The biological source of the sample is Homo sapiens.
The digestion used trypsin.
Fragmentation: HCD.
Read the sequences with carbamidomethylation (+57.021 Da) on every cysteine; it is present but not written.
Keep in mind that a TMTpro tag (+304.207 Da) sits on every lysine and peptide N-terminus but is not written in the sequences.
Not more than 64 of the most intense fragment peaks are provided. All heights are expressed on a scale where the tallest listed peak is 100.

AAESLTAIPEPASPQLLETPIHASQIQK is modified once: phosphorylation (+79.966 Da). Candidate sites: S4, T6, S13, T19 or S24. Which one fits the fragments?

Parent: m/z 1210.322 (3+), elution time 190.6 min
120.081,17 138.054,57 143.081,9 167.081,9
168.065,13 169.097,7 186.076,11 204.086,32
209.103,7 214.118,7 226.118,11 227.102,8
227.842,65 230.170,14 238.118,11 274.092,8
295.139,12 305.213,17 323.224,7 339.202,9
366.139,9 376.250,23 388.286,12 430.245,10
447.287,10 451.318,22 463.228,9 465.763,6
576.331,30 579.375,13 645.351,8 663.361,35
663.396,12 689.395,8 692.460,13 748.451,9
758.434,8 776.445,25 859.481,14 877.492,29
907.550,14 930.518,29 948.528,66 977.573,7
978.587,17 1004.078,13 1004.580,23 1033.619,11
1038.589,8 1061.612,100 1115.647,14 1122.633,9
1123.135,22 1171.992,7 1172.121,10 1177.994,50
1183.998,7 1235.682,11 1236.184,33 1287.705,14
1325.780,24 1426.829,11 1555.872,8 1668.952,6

The modification sits at S13, so the peptide is AAESLTAIPEPAS[Phospho]PQLLETPIHASQIQK. The ion evidence from y15^2 at 1004.078, y10 at 1426.829 and y11 at 1555.872 matches a modified S13 and not a modification on T19. The site that agrees with b6 at 877.492, b7 at 948.528 and b8 at 1061.612 is S13 and not T6. S13 fits b4 at 663.361, b7 at 948.528 and b8 at 1061.612; the alternative, S4, fails to.

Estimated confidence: very strong, 99%
Interpreted peaks:
  451.32 y1 +K
  579.38 y2 +Q
  692.46 y3 +I
  907.55 y5 +SQ
  978.59 y6 +A
  1115.65 y7 +H
  1325.78 y9 +PI
  663.40 y9^2
  1426.83 y10 +T
  1555.87 y11 +E
  1668.95 y12 +L
  1004.08 y15^2 +PQL
  376.25 b1 +A
  447.29 b2 +A
  576.33 b3 +E
  663.36 b4 +S
  776.45 b5 +L
  877.49 b6 +T
  948.53 b7 +A
  1061.61 b8 +I
  1287.71 b10 +PE
  1038.59 y16-98^2
  1122.63 y18-98^2
  1235.68 y20-98^2
  645.35 b4-18
  758.43 b5-18
  859.48 b6-18
  930.52 b7-18
  748.45 a5
  1033.62 a8
  169.10 PA internal
  209.10 HA internal
  226.12 PQ internal
  227.10 PE internal
  339.20 PQL internal
  305.21 cleaved tag
  1004.58 y15^2 iso1
  1123.14 y18-98^2 iso1